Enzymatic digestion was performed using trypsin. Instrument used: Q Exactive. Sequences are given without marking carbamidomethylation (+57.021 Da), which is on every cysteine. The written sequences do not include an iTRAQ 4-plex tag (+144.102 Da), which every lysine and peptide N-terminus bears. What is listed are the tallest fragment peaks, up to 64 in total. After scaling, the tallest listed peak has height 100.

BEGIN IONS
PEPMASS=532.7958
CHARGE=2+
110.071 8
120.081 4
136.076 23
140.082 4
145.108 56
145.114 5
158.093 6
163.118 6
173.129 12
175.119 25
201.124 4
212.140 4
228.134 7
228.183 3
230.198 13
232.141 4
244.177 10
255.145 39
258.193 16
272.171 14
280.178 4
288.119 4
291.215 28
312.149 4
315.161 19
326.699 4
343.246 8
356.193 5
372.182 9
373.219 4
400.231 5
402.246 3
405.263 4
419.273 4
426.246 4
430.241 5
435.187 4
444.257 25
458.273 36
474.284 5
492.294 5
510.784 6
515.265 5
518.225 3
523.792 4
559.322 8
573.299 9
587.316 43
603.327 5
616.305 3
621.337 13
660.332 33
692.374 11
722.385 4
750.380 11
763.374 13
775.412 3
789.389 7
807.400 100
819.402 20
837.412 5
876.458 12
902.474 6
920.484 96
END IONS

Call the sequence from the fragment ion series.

At charge 2+, a precursor m/z of 532.7958 gives a neutral mass of 1063.577 Da.

y ions in order from the C-terminus, measured from water plus a proton (19.018):
y1 175.119: +156.101 = R
y2 272.171: +97.052 = P
y3 373.219: +101.048 = T
y4 444.257: +71.038 = A
y5 573.299: +129.042 = E
y6 660.332: +87.033 = S
y7 807.400: +147.068 = F
Subtracting the last y ion from MH+: 257.18 = L/I with the terminal +144.10

b fragments, read from the N-terminus, starting with one proton (1.007):
b1 258.193: +257.186 = L/I with the terminal +144.10
b2 405.263: +147.070 = F
b3 492.294: +87.031 = S
b4 621.337: +129.043 = E
b5 692.374: +71.037 = A
Remainder from the last b ion to MH+ minus water: 354.20 = a stretch that the mass alone does not identify

IFSEATPR, calculated mass 1063.578 Da, is the peptide that was matched. The masses do not tell L from I, so that choice is not read from the ladders.

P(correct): 99%
Annotation: 120.081 (imm(F)) | 145.108 (tag ion) | 158.093 (y1-NH3) | 175.119 (y1) | 230.198 (a1) | 255.145 (y2-NH3) | 258.193 (b1) | 272.171 (y2) | 288.119 (SEA internal) | 356.193 (y3-NH3) | 373.219 (y3) | 405.263 (b2) | 426.246 (y4-H2O) | 435.187 (FSEA internal) | 444.257 (y4) | 474.284 (b3-H2O) | 492.294 (b3) | 523.792 (p-H2O(2+)) | 573.299 (y5) | 603.327 (b4-H2O) | 621.337 (b4) | 660.332 (y6) | 692.374 (b5) | 775.412 (b6-H2O) | 789.389 (y7-H2O) | 807.400 (y7)